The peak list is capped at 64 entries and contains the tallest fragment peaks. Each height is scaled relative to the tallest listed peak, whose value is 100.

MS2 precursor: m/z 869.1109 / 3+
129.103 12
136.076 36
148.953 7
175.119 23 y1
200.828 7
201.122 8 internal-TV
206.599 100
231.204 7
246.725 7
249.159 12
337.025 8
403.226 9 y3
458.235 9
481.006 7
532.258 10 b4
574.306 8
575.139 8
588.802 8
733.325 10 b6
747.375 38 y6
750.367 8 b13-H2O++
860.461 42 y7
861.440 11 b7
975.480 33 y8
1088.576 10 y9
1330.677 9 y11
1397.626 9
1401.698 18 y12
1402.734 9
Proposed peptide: RIM(ox)DSNKETLANQLDIGWTVER
Chance of being right: 99%
Molecular formula: C110H181N33O38S | Calculated mass: 2604.2966 Da | Mass error: +5.5 ppm | Explained intensity: 47% | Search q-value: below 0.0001 | Stretches of unproven order: R1-D4, S5-N6, E8-L10, N12-Q13, G17-T19, V20-E21

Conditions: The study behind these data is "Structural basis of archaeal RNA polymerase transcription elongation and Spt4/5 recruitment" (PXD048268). The specimen is from Pyrococcus furiosus. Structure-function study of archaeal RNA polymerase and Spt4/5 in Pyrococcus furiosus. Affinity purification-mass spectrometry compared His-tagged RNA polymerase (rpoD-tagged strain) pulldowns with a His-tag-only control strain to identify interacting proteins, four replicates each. Enzymatic digestion was performed using trypsin. What were the spectra measured on? Q Exactive HF.